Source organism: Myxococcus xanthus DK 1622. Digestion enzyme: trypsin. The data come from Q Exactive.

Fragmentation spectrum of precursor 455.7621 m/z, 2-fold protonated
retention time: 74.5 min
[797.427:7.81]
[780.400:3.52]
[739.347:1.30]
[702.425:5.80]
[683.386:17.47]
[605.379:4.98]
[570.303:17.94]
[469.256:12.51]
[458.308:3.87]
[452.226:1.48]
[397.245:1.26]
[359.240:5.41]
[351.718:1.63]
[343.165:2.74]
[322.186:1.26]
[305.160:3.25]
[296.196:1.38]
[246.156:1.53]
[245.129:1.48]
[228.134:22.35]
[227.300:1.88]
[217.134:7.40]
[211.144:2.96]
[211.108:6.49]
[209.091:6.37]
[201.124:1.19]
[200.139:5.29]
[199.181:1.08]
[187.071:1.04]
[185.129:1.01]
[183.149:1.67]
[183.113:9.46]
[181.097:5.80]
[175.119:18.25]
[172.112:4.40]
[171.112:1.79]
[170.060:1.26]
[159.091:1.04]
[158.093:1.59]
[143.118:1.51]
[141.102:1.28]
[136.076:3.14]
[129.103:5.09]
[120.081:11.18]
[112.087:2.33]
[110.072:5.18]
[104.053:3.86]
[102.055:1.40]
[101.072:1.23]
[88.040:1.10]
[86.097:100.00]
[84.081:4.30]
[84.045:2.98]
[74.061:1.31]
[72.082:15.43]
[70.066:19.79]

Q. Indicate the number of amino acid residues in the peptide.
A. 7 residues in total.

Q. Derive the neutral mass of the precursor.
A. 909.510 Da, where the mass equals 2 times (m/z − 1.00728).

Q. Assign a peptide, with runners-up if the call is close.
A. {"LNLTFFR": 0.99}

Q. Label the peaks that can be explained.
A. imm T at 74.061 | imm L/I at 86.097 | imm R-NH3 at 112.087 | imm F at 120.081 | y1-NH3 at 158.093 | y1 at 175.119 | a2 at 200.139 | b2-NH3 at 211.108 | b2 at 228.134 | y2-NH3 at 305.160 | y2 at 322.186 | y3-NH3 at 452.226 | y3 at 469.256 | y4 at 570.303 | y5 at 683.386 | y6-NH3 at 780.400 | y6 at 797.427

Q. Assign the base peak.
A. What appears at m/z 86.097 is imm L/I, namely the immonium ion of leucine or isoleucine.

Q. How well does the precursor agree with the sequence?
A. Against the calculated m/z of 455.7609, the error is +2.6 ppm.

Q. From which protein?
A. Decarboxylase, pyridoxal-dependent (MXAN_2358, Q1D9U5), residues 287 to 293.

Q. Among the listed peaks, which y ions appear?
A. y1, y2, y3, y4, y5 and y6.